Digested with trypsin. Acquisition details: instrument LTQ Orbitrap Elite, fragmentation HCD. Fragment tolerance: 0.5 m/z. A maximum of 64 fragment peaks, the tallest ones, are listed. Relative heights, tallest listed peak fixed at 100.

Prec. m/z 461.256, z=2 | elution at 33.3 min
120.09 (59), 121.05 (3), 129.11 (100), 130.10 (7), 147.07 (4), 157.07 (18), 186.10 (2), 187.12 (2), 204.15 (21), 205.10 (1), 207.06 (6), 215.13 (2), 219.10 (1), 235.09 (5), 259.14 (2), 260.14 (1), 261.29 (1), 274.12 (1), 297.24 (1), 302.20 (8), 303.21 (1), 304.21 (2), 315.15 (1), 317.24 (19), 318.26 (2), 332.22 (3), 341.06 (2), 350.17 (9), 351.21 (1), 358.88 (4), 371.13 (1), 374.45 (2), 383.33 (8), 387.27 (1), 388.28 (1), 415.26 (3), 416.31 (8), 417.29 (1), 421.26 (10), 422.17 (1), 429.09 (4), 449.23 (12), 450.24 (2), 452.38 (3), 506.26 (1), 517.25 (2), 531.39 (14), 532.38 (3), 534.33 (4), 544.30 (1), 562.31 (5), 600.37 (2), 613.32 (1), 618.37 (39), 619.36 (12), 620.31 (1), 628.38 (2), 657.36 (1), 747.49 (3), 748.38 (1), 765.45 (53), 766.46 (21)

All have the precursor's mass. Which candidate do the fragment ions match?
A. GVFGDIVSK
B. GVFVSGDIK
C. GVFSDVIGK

GVFSDVIGK, listed as C. Matching the b and y ions to the spectrum gives 6 for A, 7 for B and 11 for C.

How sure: near certain
Identified fragments: 129.11 a_2; 120.09 imm. F; 765.45 y_7; 618.37 y_6; 766.46 y_7+i; 204.15 y_2; 317.24 y_3; 157.07 b_2; 531.39 y_5; 619.36 y_6+i; 383.33 y_7²⁺; 416.31 y_4; 147.07 y_1; 532.38 y_5+i; 452.38 parent-H2O²⁺; 186.10 y_2-H2O; 417.29 y_4+i